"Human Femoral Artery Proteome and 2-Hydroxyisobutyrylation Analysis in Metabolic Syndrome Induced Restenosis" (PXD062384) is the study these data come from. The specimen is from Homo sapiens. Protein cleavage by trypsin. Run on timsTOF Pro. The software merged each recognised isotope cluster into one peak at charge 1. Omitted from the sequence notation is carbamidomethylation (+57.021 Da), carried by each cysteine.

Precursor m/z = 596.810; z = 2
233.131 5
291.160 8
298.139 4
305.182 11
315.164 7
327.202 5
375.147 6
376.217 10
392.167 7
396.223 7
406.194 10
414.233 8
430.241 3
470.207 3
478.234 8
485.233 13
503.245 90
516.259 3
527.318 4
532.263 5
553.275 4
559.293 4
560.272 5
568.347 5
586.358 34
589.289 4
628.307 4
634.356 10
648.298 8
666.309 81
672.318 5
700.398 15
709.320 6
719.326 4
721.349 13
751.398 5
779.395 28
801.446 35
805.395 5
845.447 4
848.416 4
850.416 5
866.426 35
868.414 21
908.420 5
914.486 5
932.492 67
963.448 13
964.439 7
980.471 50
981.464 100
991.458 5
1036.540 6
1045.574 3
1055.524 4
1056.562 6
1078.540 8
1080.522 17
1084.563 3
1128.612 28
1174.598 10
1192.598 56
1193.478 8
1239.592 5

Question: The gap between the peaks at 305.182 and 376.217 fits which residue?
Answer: They sit 71.035 apart, and that matches alanine (A) (residue mass 71.037).

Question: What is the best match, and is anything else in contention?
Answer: M[+15.9949]IMTNPIATGK
How sure: strong
Close rivals: nothing close

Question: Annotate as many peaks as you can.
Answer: [(932.492, "y9"), (801.446, "y8"), (586.358, "y6"), (700.398, "y7"), (305.182, "y3"), (376.217, "y4"), (396.223, "int(NPIA)"), (392.167, "b3"), (233.131, "a2"), (568.347, "y6-18"), (1045.574, "y10")]
Apparently also in the isolation window: LVNSLYPDGSK (2+, m/z 596.81): b3 327.202, y4 406.194, b4 414.233, y5 503.245, b5 527.318, y6 666.309, y7 779.395, y8 866.426, y9 980.471